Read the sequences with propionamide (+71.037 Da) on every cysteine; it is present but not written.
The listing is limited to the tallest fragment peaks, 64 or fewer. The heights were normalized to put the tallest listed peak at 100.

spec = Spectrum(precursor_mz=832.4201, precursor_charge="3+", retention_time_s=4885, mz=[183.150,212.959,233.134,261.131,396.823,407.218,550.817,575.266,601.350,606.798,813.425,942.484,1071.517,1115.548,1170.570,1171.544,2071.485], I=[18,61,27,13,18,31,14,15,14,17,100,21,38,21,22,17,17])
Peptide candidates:
#1 M(ox)IQWKPWEPLVEEPPASQWK	probable, 90%
Molecular formula: C118H171N27O31S
Bond coverage: 8 of 19
Source protein: NADH dehydrogenase [ubiquinone] 1 alpha subcomplex subunit 5 (NDUFA5, P23935)
Order not shown by the fragments: M1-I2, Q3-W4, K5-E8, P14-K20
Annotation:
813.425	y7+
1071.517	y9+
407.218	y7++
233.134	a2+
1170.570	y10+
1115.548	b8+
942.484	y8+
606.798	b9++
575.266	b4+
261.131	b2+

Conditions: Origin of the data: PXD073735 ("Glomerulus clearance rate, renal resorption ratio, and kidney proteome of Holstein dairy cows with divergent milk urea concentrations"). The sample under study is from Bos taurus. Peptides were generated by digestion with trypsin. The peptides were measured on Q Exactive HF.